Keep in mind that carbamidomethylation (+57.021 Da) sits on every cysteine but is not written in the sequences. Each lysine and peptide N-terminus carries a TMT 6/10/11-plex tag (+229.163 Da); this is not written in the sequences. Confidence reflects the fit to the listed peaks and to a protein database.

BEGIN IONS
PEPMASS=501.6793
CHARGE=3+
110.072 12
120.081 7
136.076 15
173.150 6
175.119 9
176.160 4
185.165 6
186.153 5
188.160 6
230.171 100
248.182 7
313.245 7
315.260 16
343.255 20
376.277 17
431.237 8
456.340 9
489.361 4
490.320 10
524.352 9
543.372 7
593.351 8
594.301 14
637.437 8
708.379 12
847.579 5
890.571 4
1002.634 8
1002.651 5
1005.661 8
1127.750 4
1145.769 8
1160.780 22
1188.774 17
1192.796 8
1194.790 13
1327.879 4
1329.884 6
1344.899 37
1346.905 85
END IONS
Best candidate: ILSLKNK
Probability correct: 0.99
Alternatives: none
Modifications: only the fixed ones
Calculated monoisotopic mass: 1502.0164 Da
Precursor mass error: -0.2 ppm
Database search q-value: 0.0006
Source protein: General vesicular transport factor p115 (USO1, O60763)
Order not fixed by the main ion series: none
Fragment ions:
230.171 cleaved tag
315.260 a1
343.255 b1
376.277 y1
456.340 b2
490.320 y2
524.352 y5++
543.372 b3
847.579 y3
1127.750 b6
1160.780 y6

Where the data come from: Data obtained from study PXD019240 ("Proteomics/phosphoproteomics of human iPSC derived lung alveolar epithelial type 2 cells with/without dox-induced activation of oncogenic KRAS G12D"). The sample was obtained from Homo sapiens. Conditions of this sample: strain: iPSC line with NKX2-1 GFP and SFTPC tdTomato reporters; material: iPSC-derived alveolar epithelial type 2 cells; genotype: doxycycline-inducible KRAS G12D in AAVS1; extract: whole proteome; tmt mix: doxycycline vs vehicle. Protein digestion was performed with trypsin. The instrument was Q Exactive HF-X. Note that fragments of known charge are reported as if singly charged.